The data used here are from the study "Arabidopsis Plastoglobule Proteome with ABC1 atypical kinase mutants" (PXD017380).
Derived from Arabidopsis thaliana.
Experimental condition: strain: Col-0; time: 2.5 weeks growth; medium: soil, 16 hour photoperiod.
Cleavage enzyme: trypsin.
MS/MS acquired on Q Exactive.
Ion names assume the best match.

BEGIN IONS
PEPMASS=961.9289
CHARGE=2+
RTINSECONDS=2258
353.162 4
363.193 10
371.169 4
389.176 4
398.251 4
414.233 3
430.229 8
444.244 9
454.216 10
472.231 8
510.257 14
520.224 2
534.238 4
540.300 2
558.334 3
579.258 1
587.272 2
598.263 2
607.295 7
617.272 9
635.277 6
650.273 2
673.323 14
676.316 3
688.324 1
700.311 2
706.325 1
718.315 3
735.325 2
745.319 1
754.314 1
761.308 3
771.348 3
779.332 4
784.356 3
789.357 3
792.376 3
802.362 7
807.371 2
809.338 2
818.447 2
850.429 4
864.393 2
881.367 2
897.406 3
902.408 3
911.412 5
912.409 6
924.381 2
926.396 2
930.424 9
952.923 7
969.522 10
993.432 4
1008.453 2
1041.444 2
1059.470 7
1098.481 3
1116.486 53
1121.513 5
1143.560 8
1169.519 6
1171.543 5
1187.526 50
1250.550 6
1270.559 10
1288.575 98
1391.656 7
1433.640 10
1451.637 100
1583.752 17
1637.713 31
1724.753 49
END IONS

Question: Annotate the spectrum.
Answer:
- y3, 363.193
- y4, 510.257
- y5, 673.323
- y6, 802.362
- y7, 930.424
- y8, 1059.470
- y9, 1116.486
- y10, 1187.526
- y11, 1288.575
- y12, 1451.637
- y13, 1637.713
- y14, 1724.753
- y15^2, 911.412
- b5, 635.277
- b7, 807.371
- b8, 864.393
- b9, 993.432
- b11, 1250.550
- y6-H2O, 784.356
- y7-H2O, 912.409
- y8-H2O, 1041.444
- y9-H2O, 1098.481
- y10-H2O, 1169.519
- y11-H2O, 1270.559
- y12-H2O, 1433.640
- y15-H2O^2, 902.408
- b4-H2O, 454.216
- b5-H2O, 617.272
- b6-H2O, 718.315
- b7-H2O, 789.357
- precursor-H2O^2, 952.923
- PSWY internal, 534.238
- PSWYTA internal, 706.325

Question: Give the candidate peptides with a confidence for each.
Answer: TPSWYTAGEQEYFTDK
Estimated confidence: 99%
Close rivals: none

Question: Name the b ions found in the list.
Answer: b5, b7, b8, b9 and b11.

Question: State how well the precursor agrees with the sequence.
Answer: Computed m/z 961.9258, giving +3.2 ppm error.